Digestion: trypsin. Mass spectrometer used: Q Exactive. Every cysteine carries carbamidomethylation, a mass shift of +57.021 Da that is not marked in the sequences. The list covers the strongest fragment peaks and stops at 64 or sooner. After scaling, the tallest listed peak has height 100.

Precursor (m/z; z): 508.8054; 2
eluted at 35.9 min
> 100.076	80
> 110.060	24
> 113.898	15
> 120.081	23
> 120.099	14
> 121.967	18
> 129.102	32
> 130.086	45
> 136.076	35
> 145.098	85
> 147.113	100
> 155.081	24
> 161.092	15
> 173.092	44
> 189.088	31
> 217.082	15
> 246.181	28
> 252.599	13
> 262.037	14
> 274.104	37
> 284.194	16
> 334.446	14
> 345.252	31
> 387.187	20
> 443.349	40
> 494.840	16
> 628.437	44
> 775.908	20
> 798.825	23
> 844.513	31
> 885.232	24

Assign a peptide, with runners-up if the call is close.
ATSEGIIVVK
Posterior probability: 0.99

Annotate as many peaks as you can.
147.113 [y1], 246.181 [y2], 345.252 [y3], 628.437 [y6], 844.513 [y8], 173.092 [b2], 129.102 [y1-H2O], 130.086 [y1-NH3], 155.081 [b2-H2O], 145.098 [a2], 161.092 [int TS-CO], 189.088 [int TS], 217.082 [int SE], 274.104 [int SEG], 387.187 [int SEGI]

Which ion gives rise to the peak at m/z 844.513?
The signal at m/z 844.513 corresponds to y8, namely the last 8 residues (SEGIIVVK), charge 1+.